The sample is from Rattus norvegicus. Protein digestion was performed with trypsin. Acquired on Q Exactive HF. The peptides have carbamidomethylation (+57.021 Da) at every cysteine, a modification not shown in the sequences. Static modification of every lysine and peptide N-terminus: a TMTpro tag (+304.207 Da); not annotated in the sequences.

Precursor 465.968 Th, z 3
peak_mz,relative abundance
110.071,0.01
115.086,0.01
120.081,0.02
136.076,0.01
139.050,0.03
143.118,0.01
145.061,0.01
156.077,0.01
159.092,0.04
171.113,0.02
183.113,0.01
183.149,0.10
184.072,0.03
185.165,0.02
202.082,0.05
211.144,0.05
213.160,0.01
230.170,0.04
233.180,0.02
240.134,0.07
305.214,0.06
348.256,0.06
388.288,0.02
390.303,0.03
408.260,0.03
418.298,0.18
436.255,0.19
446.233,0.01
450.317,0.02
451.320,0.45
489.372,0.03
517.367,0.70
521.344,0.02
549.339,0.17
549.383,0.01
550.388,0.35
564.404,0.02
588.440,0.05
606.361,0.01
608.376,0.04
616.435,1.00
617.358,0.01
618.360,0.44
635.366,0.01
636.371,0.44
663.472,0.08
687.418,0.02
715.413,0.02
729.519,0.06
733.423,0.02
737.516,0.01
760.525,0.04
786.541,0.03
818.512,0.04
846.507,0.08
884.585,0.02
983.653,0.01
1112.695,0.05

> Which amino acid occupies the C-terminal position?
K, lysine.

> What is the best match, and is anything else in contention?
MLSPLVK, probability 0.99

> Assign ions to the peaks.
y1: 451.320
y2: 550.388
y3: 663.472
y4: 760.525
b1: 436.255
b2: 549.339
b3: 636.371
b4: 733.423
b5: 846.507
b3-H2O: 618.360
b4-H2O: 715.413
a1: 408.260
a2: 521.344
a3: 608.376
a5: 818.512
int. PL-CO: 183.149
int. LV-CO: 185.165
int. PL: 211.144
int. LV: 213.160
whole tag: 305.214

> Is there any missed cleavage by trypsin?
None were missed.